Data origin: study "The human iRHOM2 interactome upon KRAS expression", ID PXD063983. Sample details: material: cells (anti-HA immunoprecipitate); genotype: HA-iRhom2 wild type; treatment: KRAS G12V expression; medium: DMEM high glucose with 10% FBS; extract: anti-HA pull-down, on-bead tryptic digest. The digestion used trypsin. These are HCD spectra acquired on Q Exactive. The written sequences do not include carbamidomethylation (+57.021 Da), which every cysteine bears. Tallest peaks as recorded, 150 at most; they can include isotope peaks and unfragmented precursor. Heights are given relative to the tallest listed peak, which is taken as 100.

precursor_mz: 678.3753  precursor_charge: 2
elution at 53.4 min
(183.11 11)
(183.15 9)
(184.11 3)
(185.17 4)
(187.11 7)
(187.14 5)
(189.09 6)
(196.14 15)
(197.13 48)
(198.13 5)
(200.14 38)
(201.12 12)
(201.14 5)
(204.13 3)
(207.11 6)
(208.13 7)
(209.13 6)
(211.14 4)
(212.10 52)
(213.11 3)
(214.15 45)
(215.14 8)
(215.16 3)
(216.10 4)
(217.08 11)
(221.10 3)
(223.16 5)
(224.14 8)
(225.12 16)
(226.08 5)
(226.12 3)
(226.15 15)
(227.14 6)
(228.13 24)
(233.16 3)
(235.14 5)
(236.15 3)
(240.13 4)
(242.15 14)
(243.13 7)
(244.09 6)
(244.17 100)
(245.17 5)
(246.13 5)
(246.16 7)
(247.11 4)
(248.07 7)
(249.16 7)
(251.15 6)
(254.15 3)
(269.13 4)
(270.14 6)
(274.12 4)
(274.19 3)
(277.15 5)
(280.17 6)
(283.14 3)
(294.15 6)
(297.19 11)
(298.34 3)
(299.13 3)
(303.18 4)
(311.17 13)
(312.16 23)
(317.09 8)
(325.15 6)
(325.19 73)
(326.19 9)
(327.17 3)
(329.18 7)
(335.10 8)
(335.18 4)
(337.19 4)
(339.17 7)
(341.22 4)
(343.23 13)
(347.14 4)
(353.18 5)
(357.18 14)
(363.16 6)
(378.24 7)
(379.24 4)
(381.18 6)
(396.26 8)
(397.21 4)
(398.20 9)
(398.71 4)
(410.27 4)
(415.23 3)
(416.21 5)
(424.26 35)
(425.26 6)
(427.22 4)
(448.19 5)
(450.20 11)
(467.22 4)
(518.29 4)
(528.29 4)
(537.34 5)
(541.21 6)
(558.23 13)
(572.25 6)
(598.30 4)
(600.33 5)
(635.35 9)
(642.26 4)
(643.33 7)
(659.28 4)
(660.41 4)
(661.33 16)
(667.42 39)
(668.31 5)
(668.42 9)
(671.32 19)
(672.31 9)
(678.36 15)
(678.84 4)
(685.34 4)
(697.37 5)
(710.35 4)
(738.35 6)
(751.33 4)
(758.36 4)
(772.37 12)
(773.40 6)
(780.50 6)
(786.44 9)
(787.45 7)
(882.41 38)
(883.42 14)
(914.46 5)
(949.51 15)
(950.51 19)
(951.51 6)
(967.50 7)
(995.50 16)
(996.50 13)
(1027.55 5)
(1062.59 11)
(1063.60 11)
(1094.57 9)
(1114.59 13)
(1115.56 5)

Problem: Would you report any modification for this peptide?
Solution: No modification to report.

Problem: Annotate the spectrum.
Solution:
mz,ion
244.17,y(2) +PK
343.23,y(3) +V
667.42,y(6) +PNI
780.50,y(7) +L
1027.55,y(9) +SC
1114.59,y(10) +S
242.15,b(2) +QL
329.18,b(3) +S
416.21,b(4) +S
226.15,y(2)-H2O
227.14,y(2)-NH3
224.14,b(2)-H2O
225.12,b(2)-NH3
311.17,b(3)-H2O
312.16,b(3)-NH3
398.20,b(4)-H2O
558.23,b(5)-H2O
671.32,b(6)-H2O
882.41,b(8)-H2O
995.50,b(9)-H2O
1094.57,b(10)-H2O
214.15,a(2)
317.09,internal SSC-H2O
325.19,internal LPN
335.10,internal SSC
424.26,internal PNIV
215.16,a(2) M+1
245.17,y(2) M+1
326.19,internal LPN M+1
425.26,internal PNIV M+1
668.42,y(6) M+1
672.31,b(6)-H2O M+1
883.42,b(8)-H2O M+1
996.50,b(9)-H2O M+1

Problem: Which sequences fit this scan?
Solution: QLSSCLPNIVPK
Confidence in the match: very strong, 99%

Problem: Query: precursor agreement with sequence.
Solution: +6.0 ppm, based on a calculated m/z of 678.3712.

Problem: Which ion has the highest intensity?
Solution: The signal at m/z 244.17 corresponds to y(2), namely the last 2 residues (PK), charge 1+.

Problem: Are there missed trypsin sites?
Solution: None present.